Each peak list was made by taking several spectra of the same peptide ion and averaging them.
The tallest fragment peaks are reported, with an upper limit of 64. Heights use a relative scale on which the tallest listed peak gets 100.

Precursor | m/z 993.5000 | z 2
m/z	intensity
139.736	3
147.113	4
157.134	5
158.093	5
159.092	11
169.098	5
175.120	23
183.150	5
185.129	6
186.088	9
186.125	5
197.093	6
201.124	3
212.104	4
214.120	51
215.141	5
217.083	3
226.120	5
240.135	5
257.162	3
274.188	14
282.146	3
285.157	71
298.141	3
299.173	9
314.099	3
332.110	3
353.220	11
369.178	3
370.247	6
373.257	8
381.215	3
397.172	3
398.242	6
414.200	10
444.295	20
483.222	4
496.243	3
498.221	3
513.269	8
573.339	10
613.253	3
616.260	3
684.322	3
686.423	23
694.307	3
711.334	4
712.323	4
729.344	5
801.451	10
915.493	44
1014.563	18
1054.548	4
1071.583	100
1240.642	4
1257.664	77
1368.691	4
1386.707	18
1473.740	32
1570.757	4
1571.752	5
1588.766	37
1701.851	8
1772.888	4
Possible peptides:
- VNALDSEWGVNDLEAVVR (0.99)
Modifications: none | Formula: C86H136N24O30 | Monoisotopic mass: 1984.9854 Da | Share of listed intensity explained: 90% | Protein: Citrate lyase subunit beta (citE, P0A9I1) | Species: Escherichia coli | Order taken from the database: V1-N2
Assigned peaks: y1 +R at 175.120 | y2 +V at 274.188 | y3 +V at 373.257 | y4 +A at 444.295 | y5 +E at 573.339 | y6 +L at 686.423 | y7 +D at 801.451 | y8 +N at 915.493 | y9 +V at 1014.563 | y10 +G at 1071.583 | y11 +W at 1257.664 | y12 +E at 1386.707 | y13 +S at 1473.740 | y14 +D at 1588.766 | y15 +L at 1701.851 | y16 +A at 1772.888 | b2 +VN at 214.120 | b3 +A at 285.157 | b4 +L at 398.242 | b5 +D at 513.269 | b7 +SE at 729.344 | y1-NH3 at 158.093 | y10-NH3 at 1054.548 | y11-NH3 at 1240.642 | y12-H2O at 1368.691 | y14-H2O at 1570.757 | y14-NH3 at 1571.752 | b2-NH3 at 197.093 | b4-NH3 at 381.215 | b5-NH3 at 496.243 | b7-H2O at 711.334 | b7-NH3 at 712.323 | a2 at 186.125 | a3 at 257.162 | a4 at 370.247 | internal AL-CO at 157.134 | internal AL at 185.129 | internal NA at 186.088 | internal SE at 217.083 | internal NAL at 299.173 | internal DSE-H2O at 314.099 | internal DSE at 332.110 | internal NALD at 414.200 | W immonium at 159.092

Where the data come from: Sample organism: Escherichia coli. Fragment ions were generated by HCD.